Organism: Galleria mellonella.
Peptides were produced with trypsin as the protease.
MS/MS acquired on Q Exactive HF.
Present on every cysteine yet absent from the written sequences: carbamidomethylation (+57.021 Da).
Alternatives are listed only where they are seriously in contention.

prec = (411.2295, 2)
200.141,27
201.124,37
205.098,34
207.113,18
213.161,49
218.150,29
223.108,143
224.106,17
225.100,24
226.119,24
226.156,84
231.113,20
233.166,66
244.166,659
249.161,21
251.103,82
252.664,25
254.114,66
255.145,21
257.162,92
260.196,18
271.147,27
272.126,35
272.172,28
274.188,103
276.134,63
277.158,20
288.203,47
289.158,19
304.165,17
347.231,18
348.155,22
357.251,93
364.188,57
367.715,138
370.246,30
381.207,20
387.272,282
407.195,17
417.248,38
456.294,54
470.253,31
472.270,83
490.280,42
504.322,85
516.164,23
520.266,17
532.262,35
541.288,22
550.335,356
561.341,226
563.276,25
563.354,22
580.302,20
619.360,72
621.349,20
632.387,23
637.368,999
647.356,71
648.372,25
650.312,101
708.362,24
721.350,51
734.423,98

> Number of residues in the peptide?
7 amino acid residues.

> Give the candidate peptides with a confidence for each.
SPSYIVR
How sure: confident

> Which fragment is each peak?
internal-IV 213.161 | internal-SY-CO 223.108 | internal-YI-CO 249.161 | internal-SY 251.103 | b3-H2O+ 254.114 | y2-NH3+ 257.162 | b3+ 272.126 | y2+ 274.188 | internal-YI 277.158 | internal-PSY 348.155 | internal-SYI 364.188 | y6++ 367.715 | y3-NH3+ 370.246 | y3+ 387.272 | y4+ 550.335 | y5-H2O+ 619.360 | y5+ 637.368 | y6+ 734.423

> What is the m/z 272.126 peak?
Assignment for m/z 272.126: b3+, i.e. the first 3 residues (SPS), charge 1+.

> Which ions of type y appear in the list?
y2, y3, y4, y5 and y6.

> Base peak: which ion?
The signal at m/z 637.368 is annotated y5+: the last 5 residues (SYIVR), charge 1+.